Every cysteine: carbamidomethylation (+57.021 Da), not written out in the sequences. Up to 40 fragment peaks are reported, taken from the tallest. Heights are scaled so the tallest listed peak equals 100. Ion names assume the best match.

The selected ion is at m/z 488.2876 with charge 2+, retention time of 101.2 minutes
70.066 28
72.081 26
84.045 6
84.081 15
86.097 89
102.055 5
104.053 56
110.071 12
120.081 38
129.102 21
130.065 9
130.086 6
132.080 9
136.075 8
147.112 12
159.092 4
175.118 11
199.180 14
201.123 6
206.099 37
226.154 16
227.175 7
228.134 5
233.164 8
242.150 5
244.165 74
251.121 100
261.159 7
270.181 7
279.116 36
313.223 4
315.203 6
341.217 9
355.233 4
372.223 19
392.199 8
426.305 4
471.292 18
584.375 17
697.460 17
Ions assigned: [(70.066, "imm(P)"), (72.081, "imm(V)"), (84.081, "imm(K-NH3)"), (86.097, "imm(L/I)"), (104.053, "imm(M)"), (120.081, "imm(F)"), (129.102, "y1-H2O"), (130.086, "y1-NH3"), (147.112, "y1"), (199.180, "int LL-CO"), (226.154, "y2-H2O"), (227.175, "int LL"), (228.134, "int VGA"), (233.164, "int FL-CO"), (244.165, "y2"), (251.121, "a2"), (261.159, "int FL"), (270.181, "int LVG"), (279.116, "b2"), (315.203, "y3"), (341.217, "int LVGA"), (372.223, "y4"), (392.199, "b3"), (471.292, "y5"), (584.375, "y6"), (697.460, "y7")]
Top hit: MFLLVGAPK
Confidence in the match: 99%
Alternative assignments: none close
Formula: C47H78N10O10S
Intensity explained: 84%
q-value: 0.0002
Source protein: Integrin alpha-V (ITGAV, P06756)
Location: 64-72
Protein's organism: Homo sapiens
Measured neutral mass: 974.561 Da

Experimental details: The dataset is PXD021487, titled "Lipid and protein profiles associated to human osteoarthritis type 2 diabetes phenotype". Organism(s): Homo sapiens. The sample: material: cartilage tissue; clinical group: osteoarthritis; extract: tryptic peptide digest. Protein digestion was performed with trypsin. Fragmentation: HCD; instrument: Q Exactive.